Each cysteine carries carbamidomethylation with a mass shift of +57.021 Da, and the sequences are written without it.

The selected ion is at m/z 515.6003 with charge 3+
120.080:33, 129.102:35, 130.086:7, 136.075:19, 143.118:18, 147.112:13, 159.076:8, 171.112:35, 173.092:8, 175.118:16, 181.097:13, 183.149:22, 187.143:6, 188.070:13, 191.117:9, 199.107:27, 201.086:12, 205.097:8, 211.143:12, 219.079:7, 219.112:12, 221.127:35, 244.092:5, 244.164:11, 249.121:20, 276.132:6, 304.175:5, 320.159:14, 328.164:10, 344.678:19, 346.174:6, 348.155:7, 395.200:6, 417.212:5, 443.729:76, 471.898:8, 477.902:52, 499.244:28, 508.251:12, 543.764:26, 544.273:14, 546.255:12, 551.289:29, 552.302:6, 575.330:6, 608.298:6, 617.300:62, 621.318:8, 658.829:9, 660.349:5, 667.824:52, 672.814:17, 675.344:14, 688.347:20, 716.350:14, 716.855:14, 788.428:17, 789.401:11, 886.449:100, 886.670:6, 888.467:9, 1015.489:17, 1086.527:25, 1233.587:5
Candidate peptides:
1. LPTFAEPTHYNVR - high
Modifications: none; Calculated monoisotopic mass: 1543.7783 Da; Intensity explained: 78%; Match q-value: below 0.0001; Organism: Caenorhabditis elegans; Neutral mass: 1543.779 Da; Order not shown by the fragments: Y10-V12
Annotated peaks: {"imm. F": 120.080, "imm. Y": 136.075, "internal PT-CO": 171.112, "internal AE-CO": 173.092, "y1": 175.118, "internal PT-H2O": 181.097, "a2": 183.149, "internal FA-CO": 191.117, "internal PT": 199.107, "internal AE": 201.086, "b2": 211.143, "internal FA": 219.112, "internal TF-CO": 221.127, "internal TF": 249.121, "internal TFA": 320.159, "internal PTF-H2O": 328.164, "y5++": 344.678, "internal PTF": 346.174, "internal FAE": 348.155, "y6++": 395.200, "internal PTFA": 417.212, "y7++": 443.729, "y12+++": 477.902, "y8-H2O++": 499.244, "y8++": 508.251, "y9++": 543.764, "internal PTFAE": 546.255, "y4": 551.289, "y10-H2O++": 608.298, "y10++": 617.300, "y11++": 667.824, "y5": 688.347, "y12++": 716.350, "y12++ M+1": 716.855, "y6": 789.401, "y7": 886.449, "y8": 1015.489, "y9": 1086.527, "y10": 1233.587}

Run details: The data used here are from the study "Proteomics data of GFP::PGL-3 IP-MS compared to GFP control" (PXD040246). The sample originates from Caenorhabditis elegans. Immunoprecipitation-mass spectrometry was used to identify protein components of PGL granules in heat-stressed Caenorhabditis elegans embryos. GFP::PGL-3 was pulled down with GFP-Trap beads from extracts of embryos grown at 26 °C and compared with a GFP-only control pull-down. Sample conditions: material: embryos; treatment: heat stress (26 °C); extract: GFP-Trap immunoprecipitation. Protease used: trypsin. Spectra from Orbitrap Exploris 480, fragmentation method HCD.